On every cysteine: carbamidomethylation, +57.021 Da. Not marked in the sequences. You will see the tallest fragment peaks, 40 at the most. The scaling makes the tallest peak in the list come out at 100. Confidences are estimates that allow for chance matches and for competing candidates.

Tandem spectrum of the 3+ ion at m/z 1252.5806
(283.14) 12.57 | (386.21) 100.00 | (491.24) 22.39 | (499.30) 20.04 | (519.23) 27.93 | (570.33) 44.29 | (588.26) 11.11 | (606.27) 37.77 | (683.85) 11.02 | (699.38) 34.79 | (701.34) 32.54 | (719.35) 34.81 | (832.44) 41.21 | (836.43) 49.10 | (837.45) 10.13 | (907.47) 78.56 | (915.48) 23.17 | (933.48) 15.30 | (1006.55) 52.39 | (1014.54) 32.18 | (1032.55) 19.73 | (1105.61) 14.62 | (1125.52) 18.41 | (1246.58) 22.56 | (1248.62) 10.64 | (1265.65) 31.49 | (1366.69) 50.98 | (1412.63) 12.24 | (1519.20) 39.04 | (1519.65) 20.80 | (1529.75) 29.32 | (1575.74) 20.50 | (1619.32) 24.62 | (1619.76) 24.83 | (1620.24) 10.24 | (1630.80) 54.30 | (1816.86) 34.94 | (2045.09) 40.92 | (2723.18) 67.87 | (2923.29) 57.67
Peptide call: YFAHSILTVSEEEW[Dioxidation]NTGETYTCVVAHEALPNR (prob. 0.85); else other (prob. 0.15)
Formula: C165H243N43O56S
Monoisotopic mass: 3754.7210 Da
Precursor error: -0.3 ppm
Share of listed intensity explained: 79%
Bonds covered: 21 of 31
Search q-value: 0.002
Species: Homo sapiens
Interpreted peaks:
283.14  a2
386.21  y3
491.24  a4
499.30  y4
519.23  b4
570.33  y5
588.26  b5-H2O
606.27  b5
683.85  y12++
699.38  y6
701.34  b6-H2O
719.35  b6
832.44  b7
836.43  y7
907.47  y8
915.48  b8-H2O
933.48  b8
1006.55  y9
1014.54  b9-H2O
1032.55  b9
1105.61  y10
1125.52  y19++
1246.58  precursor-H2O+++
1248.62  b11
1265.65  y11
1366.69  y12
1519.20  y26++
1529.75  y13
1575.74  y27++
1630.80  y14
1816.86  y16

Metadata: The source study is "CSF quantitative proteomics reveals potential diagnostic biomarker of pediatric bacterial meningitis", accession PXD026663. The analysed material came from Homo sapiens. Sample details: material: cerebrospinal fluid. Enzyme used for proteolysis: trypsin. Instrument of acquisition: Q Exactive. Multiply charged fragments may be listed at their singly charged m/z, since the data were charge-deconvoluted.